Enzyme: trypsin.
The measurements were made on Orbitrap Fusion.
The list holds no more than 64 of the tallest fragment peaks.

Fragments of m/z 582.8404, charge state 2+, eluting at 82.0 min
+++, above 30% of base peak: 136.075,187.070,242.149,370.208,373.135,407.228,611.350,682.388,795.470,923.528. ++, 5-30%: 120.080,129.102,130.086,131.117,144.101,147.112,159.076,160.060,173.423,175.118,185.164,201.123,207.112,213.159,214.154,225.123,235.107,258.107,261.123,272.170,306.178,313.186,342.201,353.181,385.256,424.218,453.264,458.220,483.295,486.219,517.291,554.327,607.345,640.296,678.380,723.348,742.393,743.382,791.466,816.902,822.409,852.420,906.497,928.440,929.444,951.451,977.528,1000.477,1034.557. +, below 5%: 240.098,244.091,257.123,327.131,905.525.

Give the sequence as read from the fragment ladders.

Converting the precursor at m/z 582.8404 (2+) to neutral mass gives 1163.666 Da.

The y-ion series, read from the C-terminus, with a start of 19.018 (water plus a proton):
y1 175.118: +156.100 = R
y2 272.170: +97.052 = P
y3 385.256: +113.086 = L/I
y5 611.350: +226.094 = a gap that could be E + P
y6 682.388: +71.038 = A
y7 795.470: +113.082 = L/I
y8 923.528: +128.058 = Q
MH+ minus the last y ion: 241.15 = a gap that could be L/I + Q

Stepping through the b ions from the N-terminus, beginning from a proton (1.007):
b2 242.149: +241.142 = a gap that could be L/I + Q
b3 370.208: +128.059 = Q
b4 483.295: +113.087 = L/I
b5 554.327: +71.032 = A

Sequence with mass gaps: [241.142]QLA[226.094]LPR. L stands for leucine or isoleucine, which have the same mass.

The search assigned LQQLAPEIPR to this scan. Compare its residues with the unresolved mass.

241.142: LQ, 241.143 by calculation
226.094: PE, 226.095 by calculation
Calculated mass 1163.666 Da; observed 1163.666 Da.

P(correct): 99%
Assigned peaks:
175.118 y1
272.170 y2
385.256 y3
611.350 y5
306.178 y5(2+)
682.388 y6
795.470 y7
923.528 y8
242.149 b2
370.208 b3
483.295 b4
554.327 b5
905.525 y8-18
906.497 y8-17
453.264 y8-18(2+)
1034.557 y9-17
517.291 y9-18(2+)
225.123 b2-17
353.181 b3-17
214.154 a2
257.123 int(QQ)
313.186 int(QLA)